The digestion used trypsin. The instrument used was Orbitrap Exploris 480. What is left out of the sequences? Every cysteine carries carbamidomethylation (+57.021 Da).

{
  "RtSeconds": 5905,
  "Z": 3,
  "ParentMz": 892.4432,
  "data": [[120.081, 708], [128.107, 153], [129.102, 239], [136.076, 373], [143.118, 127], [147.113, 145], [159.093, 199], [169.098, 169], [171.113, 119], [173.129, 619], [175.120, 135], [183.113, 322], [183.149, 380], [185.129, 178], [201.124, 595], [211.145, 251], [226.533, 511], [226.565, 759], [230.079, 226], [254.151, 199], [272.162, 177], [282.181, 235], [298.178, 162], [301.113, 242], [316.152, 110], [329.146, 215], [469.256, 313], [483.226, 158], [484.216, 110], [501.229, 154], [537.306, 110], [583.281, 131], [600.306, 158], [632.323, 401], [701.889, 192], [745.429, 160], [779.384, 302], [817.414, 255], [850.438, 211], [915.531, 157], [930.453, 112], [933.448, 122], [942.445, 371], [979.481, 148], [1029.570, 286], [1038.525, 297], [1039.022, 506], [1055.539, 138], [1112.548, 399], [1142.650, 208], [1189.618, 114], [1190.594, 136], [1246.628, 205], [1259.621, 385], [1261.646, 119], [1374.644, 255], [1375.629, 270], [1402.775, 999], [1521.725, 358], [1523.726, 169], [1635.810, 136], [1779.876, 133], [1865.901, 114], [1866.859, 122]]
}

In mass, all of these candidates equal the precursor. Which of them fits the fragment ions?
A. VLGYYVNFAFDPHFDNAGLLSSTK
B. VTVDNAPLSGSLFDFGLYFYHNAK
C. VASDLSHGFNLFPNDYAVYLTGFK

Option B. Count the b and y ions that match: 2 for A, 15 for B and 3 for C.

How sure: 99%
Peak assignments:
- 120.081: immonium F
- 173.129: a2
- 201.124: b2
- 1039.022: y18(2+) 13C
- 632.323: y5
- 1112.548: y9
- 1259.621: y10
- 183.149: internal-PL-28
- 136.076: immonium Y
- 942.445: y7
- 1521.725: y12
- 183.113: b2-18
- 469.256: y4
- 779.384: y6
- 1038.525: y18(2+)
- 1374.644: y11
- 211.145: internal-PL
- 301.113: internal-DNA
- 129.102: y1-18
- 282.181: b3-18
- 230.079: internal-DN
- 329.146: internal-VDN
- 169.098: internal-AP
- 298.178: internal-PLS
- 600.306: b6
- 147.113: y1
- 1055.539: y8
- 583.281: b6-17
- 143.118: internal-GL-28
- 933.448: y16(2+)
- 171.113: internal-GL
- 1865.901: y16
- 316.152: internal-TVD